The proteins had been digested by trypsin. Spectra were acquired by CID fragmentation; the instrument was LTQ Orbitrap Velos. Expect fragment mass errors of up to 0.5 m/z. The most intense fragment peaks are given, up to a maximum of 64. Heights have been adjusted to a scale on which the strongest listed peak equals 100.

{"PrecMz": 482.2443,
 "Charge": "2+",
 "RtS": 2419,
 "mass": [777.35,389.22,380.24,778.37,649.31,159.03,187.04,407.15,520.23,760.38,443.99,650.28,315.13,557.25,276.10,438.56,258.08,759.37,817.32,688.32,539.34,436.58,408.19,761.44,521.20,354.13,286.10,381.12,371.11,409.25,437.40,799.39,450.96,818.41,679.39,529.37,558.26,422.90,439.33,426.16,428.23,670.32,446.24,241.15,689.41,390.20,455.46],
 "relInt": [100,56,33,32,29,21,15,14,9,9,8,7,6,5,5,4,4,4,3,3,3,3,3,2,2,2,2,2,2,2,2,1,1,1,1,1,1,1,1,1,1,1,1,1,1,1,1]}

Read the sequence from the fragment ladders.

In neutral form, the 2+ precursor at m/z 482.2443 has a mass of 962.474 Da.

The y ladder begins at 19.018 (water plus a proton) and is read from the C-terminus:
y2 276.10: +257.08 = perhaps A + W, or C(+57.02) + P, or E + K/Q, or R + T (order unknown)
y3 407.15: +131.05 = M
y4 520.23: +113.08 = L/I
y5 649.31: +129.08 = E
y6 777.35: +128.04 = K/Q
Between the last y ion and the whole peptide (MH+): 186.13 = perhaps W, or A + D, or E + G, or S + V (order unknown)

b ladder from the N-terminus, baseline proton = 1.007:
b ion 187.04: +186.03 = perhaps W, or A + D, or E + G, or S + V (order unknown)
b ion 315.13: +128.09 = K/Q
b ion 443.99: +128.86 = E
b ion 557.25: +113.26 = L/I
b ion 688.32: +131.07 = M
b ion 817.32: +129.00 = E
Last b -> MH+ - H2O (whole peptide): 128.15 = K/Q

These steps get as far as [gap 186.03](K/Q)ELME(K/Q), leaving the gaps open. L stands for leucine or isoleucine, which have the same mass.

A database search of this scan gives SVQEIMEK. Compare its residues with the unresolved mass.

SV accounts for the 186.03 gap (calc. 186.100).
Its calculated mass is 962.474 Da, and the precursor gives 962.474.

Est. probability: 99%
What each peak is: 276.10 is y2 | 407.15 is y3 | 520.23 is y4 | 649.31 is y5 | 777.35 is y6 | 389.22 is y6^2 | 187.04 is b2 | 315.13 is b3 | 443.99 is b4 | 557.25 is b5 | 688.32 is b6 | 817.32 is b7 | 258.08 is y2-H2O | 759.37 is y6-H2O | 760.38 is y6-NH3 | 380.24 is y6-H2O^2 | 539.34 is b5-H2O | 159.03 is a2 | 408.19 is y3 13C | 521.20 is y4 13C | 558.26 is b5 13C | 650.28 is y5 13C | 689.41 is b6 13C | 761.44 is y6-NH3 13C | 778.37 is y6 13C | 818.41 is b7 13C